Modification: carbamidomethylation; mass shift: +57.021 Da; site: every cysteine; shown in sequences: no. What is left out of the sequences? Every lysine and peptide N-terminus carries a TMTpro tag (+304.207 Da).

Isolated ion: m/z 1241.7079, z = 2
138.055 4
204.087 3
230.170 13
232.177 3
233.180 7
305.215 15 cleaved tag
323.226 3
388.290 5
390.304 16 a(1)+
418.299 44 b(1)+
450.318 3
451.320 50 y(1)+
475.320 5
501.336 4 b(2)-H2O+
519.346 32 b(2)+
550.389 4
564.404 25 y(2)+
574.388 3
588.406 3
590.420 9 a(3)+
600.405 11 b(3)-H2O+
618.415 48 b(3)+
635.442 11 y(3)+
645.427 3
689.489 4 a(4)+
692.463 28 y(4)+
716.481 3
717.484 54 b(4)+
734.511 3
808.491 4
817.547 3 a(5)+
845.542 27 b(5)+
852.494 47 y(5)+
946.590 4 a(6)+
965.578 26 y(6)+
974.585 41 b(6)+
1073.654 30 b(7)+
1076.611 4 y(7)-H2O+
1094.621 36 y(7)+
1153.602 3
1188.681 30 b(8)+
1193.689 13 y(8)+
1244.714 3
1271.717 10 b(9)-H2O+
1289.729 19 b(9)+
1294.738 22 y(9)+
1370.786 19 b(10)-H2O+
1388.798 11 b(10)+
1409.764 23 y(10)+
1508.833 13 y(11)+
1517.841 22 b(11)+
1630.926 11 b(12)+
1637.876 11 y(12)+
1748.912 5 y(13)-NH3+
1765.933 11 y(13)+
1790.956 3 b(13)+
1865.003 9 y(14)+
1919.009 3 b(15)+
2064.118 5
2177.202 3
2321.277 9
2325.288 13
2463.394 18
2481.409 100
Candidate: ITVVQEVDTVEICGALK [secure]
Modified residues: only the fixed ones
Calculated monoisotopic mass: 2481.4010 Da
Precursor mass error: +0.1 ppm
Matched intensity: 78%
Bond coverage: 16 of 16
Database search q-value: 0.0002
Protein's organism: Rattus norvegicus
Measured neutral mass: 2481.401 Da

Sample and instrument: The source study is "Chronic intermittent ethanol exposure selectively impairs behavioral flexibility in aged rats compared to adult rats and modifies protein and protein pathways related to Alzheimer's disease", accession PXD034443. The sample is from Rattus norvegicus. The protease used was trypsin. Instrument used: Q Exactive HF.